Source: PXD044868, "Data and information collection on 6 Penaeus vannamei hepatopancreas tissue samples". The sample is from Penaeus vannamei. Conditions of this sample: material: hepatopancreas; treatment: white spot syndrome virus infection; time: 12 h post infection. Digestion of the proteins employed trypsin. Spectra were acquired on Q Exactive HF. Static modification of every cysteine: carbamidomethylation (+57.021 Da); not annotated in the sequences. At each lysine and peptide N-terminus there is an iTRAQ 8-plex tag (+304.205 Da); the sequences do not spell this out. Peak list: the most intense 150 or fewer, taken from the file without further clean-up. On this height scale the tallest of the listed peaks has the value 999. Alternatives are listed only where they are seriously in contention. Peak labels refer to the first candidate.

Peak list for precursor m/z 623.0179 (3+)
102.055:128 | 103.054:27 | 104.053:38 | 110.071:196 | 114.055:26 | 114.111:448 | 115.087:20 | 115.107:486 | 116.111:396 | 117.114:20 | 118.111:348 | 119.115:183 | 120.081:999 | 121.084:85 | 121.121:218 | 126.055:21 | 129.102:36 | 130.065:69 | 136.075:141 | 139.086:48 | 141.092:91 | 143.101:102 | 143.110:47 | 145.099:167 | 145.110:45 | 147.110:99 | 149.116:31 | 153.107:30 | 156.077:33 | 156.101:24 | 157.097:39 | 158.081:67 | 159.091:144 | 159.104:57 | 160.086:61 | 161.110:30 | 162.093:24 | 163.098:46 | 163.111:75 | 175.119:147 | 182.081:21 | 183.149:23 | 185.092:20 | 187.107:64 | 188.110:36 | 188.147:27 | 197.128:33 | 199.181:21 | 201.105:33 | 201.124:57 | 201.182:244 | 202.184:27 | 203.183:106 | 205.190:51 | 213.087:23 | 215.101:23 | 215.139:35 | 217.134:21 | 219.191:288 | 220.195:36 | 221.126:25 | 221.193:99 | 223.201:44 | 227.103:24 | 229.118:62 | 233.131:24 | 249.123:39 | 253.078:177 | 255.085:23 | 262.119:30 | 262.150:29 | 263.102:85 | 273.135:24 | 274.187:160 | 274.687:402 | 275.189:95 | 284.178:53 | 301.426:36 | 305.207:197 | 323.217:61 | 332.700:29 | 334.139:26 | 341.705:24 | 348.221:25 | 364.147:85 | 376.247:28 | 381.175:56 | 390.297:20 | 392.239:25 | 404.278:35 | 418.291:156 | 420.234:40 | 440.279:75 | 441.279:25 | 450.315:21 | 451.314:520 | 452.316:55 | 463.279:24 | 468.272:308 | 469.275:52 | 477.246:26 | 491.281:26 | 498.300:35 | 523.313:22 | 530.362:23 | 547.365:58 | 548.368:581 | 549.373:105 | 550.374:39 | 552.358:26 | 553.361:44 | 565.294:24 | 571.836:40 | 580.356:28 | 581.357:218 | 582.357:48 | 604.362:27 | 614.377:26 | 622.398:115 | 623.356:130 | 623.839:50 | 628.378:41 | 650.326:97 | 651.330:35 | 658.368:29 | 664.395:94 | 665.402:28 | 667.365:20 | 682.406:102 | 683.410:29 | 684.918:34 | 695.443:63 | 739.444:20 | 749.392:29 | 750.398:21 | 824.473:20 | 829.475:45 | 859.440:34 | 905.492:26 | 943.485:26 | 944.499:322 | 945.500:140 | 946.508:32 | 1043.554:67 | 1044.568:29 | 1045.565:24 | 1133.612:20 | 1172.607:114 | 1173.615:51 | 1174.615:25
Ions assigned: 451.314 y1 +K, 548.368 y2 +P, 274.687 y2(2+), 695.443 y3 +F, 348.221 y3(2+), 824.473 y4 +E, 468.272 b1 +Y, 581.357 b2 +I, 682.406 b3 +T, 829.475 b4 +F, 944.499 b5 +D, 1043.554 b6 +V, 1172.607 b7 +E, 664.395 b3-18, 440.279 a1, 553.361 a2, 364.147 int. TFD, 102.055 imm E, 136.075 imm Y, 114.111 reporter ion, 115.107 reporter ion, 116.111 reporter ion, 117.114 reporter ion, 118.111 reporter ion, 119.115 reporter ion, 121.121 reporter ion, 275.189 y2(2+) 13C, 441.279 a1 13C, 452.316 y1 13C, 469.275 b1 13C, 549.373 y2 13C, 550.374 y2 13C2, 582.357 b2 13C, 665.402 b3-18 13C, 683.410 b3 13C, 945.500 b5 13C, 946.508 b5 13C2, 1173.615 b7 13C, 1174.615 b7 13C2
Best candidate: YITFDVEFPK, 99%
Mass error: -3.7 ppm
Matched intensity: 47%
Bonds covered: 9 of 9
Precursor neutral mass: 1866.032 Da
Specificity: one end was not made by the enzyme